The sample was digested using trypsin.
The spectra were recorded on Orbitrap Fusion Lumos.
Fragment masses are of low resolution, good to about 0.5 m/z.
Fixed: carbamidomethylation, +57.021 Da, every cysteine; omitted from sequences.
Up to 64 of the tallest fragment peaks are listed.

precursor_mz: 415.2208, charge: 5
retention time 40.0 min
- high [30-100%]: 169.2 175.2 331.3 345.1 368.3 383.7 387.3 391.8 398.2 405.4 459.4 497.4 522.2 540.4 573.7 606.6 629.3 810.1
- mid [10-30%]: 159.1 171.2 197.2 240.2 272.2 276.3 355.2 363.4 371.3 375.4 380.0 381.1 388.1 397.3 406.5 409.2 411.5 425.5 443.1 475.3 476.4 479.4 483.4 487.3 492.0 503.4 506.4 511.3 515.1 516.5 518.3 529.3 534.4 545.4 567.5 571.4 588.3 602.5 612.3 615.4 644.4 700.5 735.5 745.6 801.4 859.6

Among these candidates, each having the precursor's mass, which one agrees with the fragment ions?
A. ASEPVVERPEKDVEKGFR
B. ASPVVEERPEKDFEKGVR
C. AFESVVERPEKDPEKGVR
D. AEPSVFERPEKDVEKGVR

ASPVVEERPEKDFEKGVR, candidate B.

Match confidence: 0.99
Peak labels: 573.7 y14^3, 810.1 y13^2, 540.4 y13^3, 459.4 y4, 497.4 y12^3, 606.6 y15^3, 175.2 y1, 331.3 y3, 368.3 y6^2, 588.3 y5, 571.4 y5-NH3, 745.6 y12^2, 735.5 y6, 859.6 y14^2, 159.1 b2, 483.4 b9^2, 355.2 b4